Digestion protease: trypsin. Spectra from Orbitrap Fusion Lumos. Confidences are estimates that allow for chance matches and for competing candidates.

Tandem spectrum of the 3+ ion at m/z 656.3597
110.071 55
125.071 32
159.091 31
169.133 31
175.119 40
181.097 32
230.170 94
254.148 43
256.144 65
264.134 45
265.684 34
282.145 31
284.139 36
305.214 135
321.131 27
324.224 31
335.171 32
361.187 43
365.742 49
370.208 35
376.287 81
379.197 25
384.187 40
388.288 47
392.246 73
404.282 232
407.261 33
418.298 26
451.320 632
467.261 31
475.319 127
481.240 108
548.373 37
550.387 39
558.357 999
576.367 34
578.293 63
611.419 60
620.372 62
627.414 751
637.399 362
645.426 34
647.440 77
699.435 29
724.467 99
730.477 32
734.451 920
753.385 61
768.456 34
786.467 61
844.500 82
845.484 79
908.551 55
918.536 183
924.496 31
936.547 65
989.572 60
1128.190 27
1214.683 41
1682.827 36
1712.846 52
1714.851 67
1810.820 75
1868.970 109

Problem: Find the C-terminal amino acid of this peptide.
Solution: Residue: lysine (K).

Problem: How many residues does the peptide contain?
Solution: 12 amino acid residues.

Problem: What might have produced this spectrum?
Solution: (tmtpro)-VAT(ph)PPPSAQPWK(tmtpro)
Confidence: 98%

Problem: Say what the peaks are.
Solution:
| m/z | ion |
|---|---|
| 558.357 | b3-H3PO4 |
| 734.451 | y3 |
| 451.320 | y1 |
| 637.399 | y2 |
| 404.282 | b1 |
| 305.214 | tag ion |
| 475.319 | b2 |
| 481.240 | internal-PPSAQ |
| 844.500 | y4-H2O |
| 376.287 | a1 |
| 845.484 | y4-NH3 |
| 936.547 | b7-H3PO4 |
| 256.144 | internal-PW-CO |
| 578.293 | internal-PPPSAQ |
| 620.372 | y2-NH3 |
| 753.385 | b4 |
| 264.134 | internal-PPS-H2O |
| 1214.683 | y8 |
| 384.187 | internal-PSAQ |
| 284.139 | internal-PW |
| 159.091 | imm W |
| 282.145 | internal-PPS |
| 379.197 | internal-PPPS |

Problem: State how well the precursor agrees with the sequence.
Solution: The mass error is -0.1 ppm, as the calculated m/z is 656.3598.